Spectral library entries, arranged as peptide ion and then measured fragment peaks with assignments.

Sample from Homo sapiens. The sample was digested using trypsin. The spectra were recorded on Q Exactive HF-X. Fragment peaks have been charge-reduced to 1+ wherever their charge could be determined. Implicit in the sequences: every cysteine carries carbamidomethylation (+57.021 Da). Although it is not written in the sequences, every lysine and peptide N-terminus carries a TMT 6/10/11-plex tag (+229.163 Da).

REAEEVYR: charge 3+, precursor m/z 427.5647
> 230.171=100 (whole tag)
> 1280.683=71 (prec)
> 175.119=49 (y1)
> 844.438=47 (b5)
> 136.076=45 (Imm-Y)
> 120.081=33
> 102.055=30 (Imm-E)
> 110.072=25
> 498.289=18 (b2-NH3)
> 816.444=16 (a5)
> 566.295=15 (y4)
> 437.252=14 (y3)
> 338.183=13 (y2)
> 215.372=13
> 915.513=13 (a6)
> 112.087=13 (Imm-R-NH3)
> 158.093=12 (y1-NH3)
> 345.198=12
> 1551.986=12
> 715.395=12 (b4)
> 1125.566=12
> 244.164=12
> 376.277=11
> 429.303=11
> 1548.978=11
> 943.505=11 (b6)
> 344.204=10
> 227.635=10
> 482.257=10
> 569.326=9 (b3-NH3)
> 116.071=9
> 587.280=9
> 321.157=9 (y2-NH3)
> 193.640=8 (b1²⁺)
> 203.128=8
> 458.237=8
> 369.246=7
> 965.517=7
> 157.126=7
> 115.087=6
> 804.571=6
> 173.150=6
> 330.271=6
> 532.378=5
> 766.376=5 (y6)
> 695.341=5 (y5)
> 206.093=5
> 406.612=5
> 248.181=5
> 454.262=5
> 1280.839=5
> 698.369=5 (b4-NH3)
> 186.153=4
> 1576.965=4
> 696.928=4
> 470.294=4
> 401.308=4
> 1396.873=4
> 304.219=4
> 188.160=4
> 158.137=4
> 229.168=4
> 329.194=4
> 201.158=3
Probability correct: 99%

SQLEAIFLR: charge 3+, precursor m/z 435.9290
> 445.262=100 (b2)
> 619.394=39 (y5)
> 175.119=36 (y1)
> 558.346=35 (b3)
> 687.389=27 (b4)
> 317.203=27 (b1)
> 102.055=24 (Imm-E)
> 120.081=23 (Imm-F)
> 548.356=20 (y4)
> 417.266=19 (a2)
> 334.229=18
> 233.165=17 (int IF-CO)
> 288.204=17 (y2)
> 530.351=15 (a3)
> 271.177=14 (y2-NH3)
> 748.437=11 (y6)
> 157.134=11 (int AI-CO)
> 418.246=11 (y3-NH3)
> 261.160=11 (int IF)
> 730.427=10 (y6-H2O)
> 230.171=10 (whole tag)
> 427.251=10 (b2-H2O)
> 758.426=9 (b5)
> 158.093=7 (y1-NH3)
> 513.324=7
> 185.129=6 (int AI)
> 659.394=6 (a4)
> 332.197=6 (int AIF)
> 209.137=5
> 416.235=5
> 156.113=5
> 541.319=4 (b3-NH3)
> 201.087=3 (int EA)
> 316.219=3
> 299.192=3
> 376.277=3
> 400.235=3
> 314.171=3 (int LEA)
> 116.071=2
> 398.224=2
> 670.362=2 (b4-NH3)
> 399.256=2
> 223.135=2
> 248.160=2
> 112.087=2 (Imm-R-NH3)
> 248.181=2
> 529.318=2
> 173.150=2
> 155.082=2
> 173.092=2 (int EA-CO)
> 115.087=2
> 176.160=1
> 415.251=1
> 200.132=1
> 908.436=1
> 243.134=1 (int LE)
> 296.161=1 (int LEA-H2O)
> 157.109=1 (y1-H2O)
> 307.129=1
> 183.077=1 (int EA-H2O)
> 215.015=1
Probability correct: 99%

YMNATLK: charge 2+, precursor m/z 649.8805
> 230.171=100 (whole tag)
> 376.277=26 (y1)
> 1143.639=21
> 393.234=17 (b1)
> 110.071=17
> 1173.764=15
> 1140.629=13
> 175.119=12
> 365.239=11 (a1)
> 638.318=9 (b3)
> 810.404=9 (b5)
> 248.181=8
> 489.361=8 (y2)
> 190.054=8
> 709.356=8 (b4)
> 136.076=7 (Imm-Y)
> 906.531=7 (y6)
> 590.409=7 (y3)
> 173.150=7
> 188.160=6
> 186.153=6
> 524.275=6 (b2)
> 661.446=6 (y4)
> 775.490=5 (y5)
> 1018.645=5
> 169.098=5
> 622.377=5
> 176.160=5
> 120.081=4
> 1124.614=4
> 947.667=4
> 487.309=4
> 155.126=4
> 175.157=4
> 1069.593=3
> 141.102=3
> 1234.697=3
> 923.488=3 (b6)
> 1076.711=3
> 156.124=3
> 102.055=3
> 1281.732=3
> 158.093=3
> 313.244=3
> 101.071=3
> 728.416=3
> 473.329=3
> 739.447=3
> 229.167=2
> 1791.008=2
> 227.103=2
> 158.136=2
> 496.280=2 (a2)
> 386.261=2
> 112.087=2
> 681.362=2 (a4)
> 1102.679=2
> 115.087=2
> 846.620=2
> 312.120=2
> 269.125=2
> 116.071=2
> 158.130=2
> 941.497=2
Probability correct: 99%

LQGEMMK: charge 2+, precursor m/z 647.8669
> 230.171=100 (whole tag)
> 1294.729=55 (prec)
> 1137.604=31
> 136.076=27
> 376.277=24 (y1)
> 343.255=19 (b1)
> 294.183=15
> 110.072=14
> 315.260=13 (a1)
> 423.244=12
> 1140.613=12
> 757.400=12
> 175.119=12
> 361.152=11
> 193.098=10
> 325.188=10
> 205.119=10
> 118.086=9
> 657.379=9 (b4)
> 102.055=9 (Imm-E)
> 824.423=8 (y5)
> 638.358=8 (y3)
> 169.134=8
> 471.314=8 (b2)
> 552.287=7
> 173.150=7
> 101.071=7 (Imm-Q)
> 244.094=6
> 187.072=6
> 507.318=6 (y2)
> 188.160=6
> 788.419=6 (b5)
> 258.109=6
> 120.081=6
> 176.160=6
> 952.481=5 (y6)
> 159.113=5
> 197.129=5
> 186.153=5
> 422.241=5
> 248.182=4
> 380.165=4
> 290.114=4
> 199.072=4
> 328.114=4
> 221.093=4
> 919.461=3 (b6)
> 1065.565=3
> 444.210=3
> 195.113=3
> 158.093=3
> 525.296=3
> 175.157=3
> 629.384=3 (a4)
> 115.087=3
> 155.126=3
> 313.245=3
> 156.124=3
> 133.043=3
> 935.458=3 (y6-NH3)
> 528.335=3 (b3)
> 241.083=3
> 415.288=3
> 379.162=3
Probability correct: 99%